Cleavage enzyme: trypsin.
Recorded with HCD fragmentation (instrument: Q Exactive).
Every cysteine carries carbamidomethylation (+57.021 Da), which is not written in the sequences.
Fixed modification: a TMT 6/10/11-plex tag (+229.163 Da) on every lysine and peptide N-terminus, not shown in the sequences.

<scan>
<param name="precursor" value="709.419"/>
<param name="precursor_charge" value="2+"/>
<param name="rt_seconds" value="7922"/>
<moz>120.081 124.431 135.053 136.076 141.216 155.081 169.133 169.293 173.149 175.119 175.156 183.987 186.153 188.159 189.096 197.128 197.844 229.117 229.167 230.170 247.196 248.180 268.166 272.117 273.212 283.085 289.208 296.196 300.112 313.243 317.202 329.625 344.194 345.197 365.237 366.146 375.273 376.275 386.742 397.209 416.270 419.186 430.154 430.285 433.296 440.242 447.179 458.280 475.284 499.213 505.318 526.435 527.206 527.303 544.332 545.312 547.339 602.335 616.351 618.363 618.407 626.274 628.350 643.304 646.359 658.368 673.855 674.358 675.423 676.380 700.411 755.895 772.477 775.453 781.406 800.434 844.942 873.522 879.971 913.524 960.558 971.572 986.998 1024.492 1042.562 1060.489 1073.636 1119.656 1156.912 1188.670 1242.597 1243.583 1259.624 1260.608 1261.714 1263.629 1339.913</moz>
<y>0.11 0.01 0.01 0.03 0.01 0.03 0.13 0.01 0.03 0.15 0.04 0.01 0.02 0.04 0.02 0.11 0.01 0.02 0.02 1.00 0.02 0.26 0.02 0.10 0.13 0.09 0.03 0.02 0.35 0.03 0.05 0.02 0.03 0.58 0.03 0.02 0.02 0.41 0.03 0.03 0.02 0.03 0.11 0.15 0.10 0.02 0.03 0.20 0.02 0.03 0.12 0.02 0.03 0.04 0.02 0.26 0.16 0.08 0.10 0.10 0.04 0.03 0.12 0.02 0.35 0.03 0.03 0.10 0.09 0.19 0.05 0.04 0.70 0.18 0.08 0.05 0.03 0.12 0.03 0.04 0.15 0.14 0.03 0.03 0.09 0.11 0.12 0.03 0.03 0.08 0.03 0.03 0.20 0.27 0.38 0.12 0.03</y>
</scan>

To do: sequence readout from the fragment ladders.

Precursor neutral mass is 1416.823 Da (m/z 709.419, charge state 2+).

y-ion ladder, read starting at the C-terminus, from H2O plus a proton (19.018):
y1 376.275: +357.257 = K(+229.16)
y2 505.318: +129.043 = E
y3 618.407: +113.089 = L/I
y4 675.423: +57.016 = G
y5 772.477: +97.054 = P
y6 873.522: +101.045 = T
y7 960.558: +87.036 = S
y8 1073.636: +113.078 = L/I
Delta (MH+ - last y): 344.19 = D with the terminal +229.16

From the N-terminus, the b series, with one proton (1.007) as its origin:
b1 345.197: +344.190 = D with the terminal +229.16
b2 458.280: +113.083 = L/I
b3 545.312: +87.032 = S
b4 646.359: +101.047 = T
b6 800.434: +154.075 = a gap, perhaps G + P
b7 913.524: +113.090 = L/I
b8 1042.562: +129.038 = E
Gap from the last b ion to MH+ - H2O: 357.26 = K(+229.16)

The spectrum is assigned to DLSTPGLEK, calculated mass 1416.823 Da. Caveat: nothing in these steps tells L from I.

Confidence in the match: secure, 99%
Fragment ions:
230.170  whole tag
772.477  y5
345.197  b1
376.275  y1
646.359  b4
545.312  b3
458.280  b2
960.558  y7
430.285  a2
505.318  y2
873.522  y6
628.350  b4-H2O
1073.636  y8
618.363  a4
675.423  y4
1042.562  b8
800.434  b6
700.411  p-H2O²⁺
317.202  a1
527.303  b3-H2O
618.407  y3
913.524  b7
386.742  y5²⁺
397.209  int PGLE
268.166  int PGL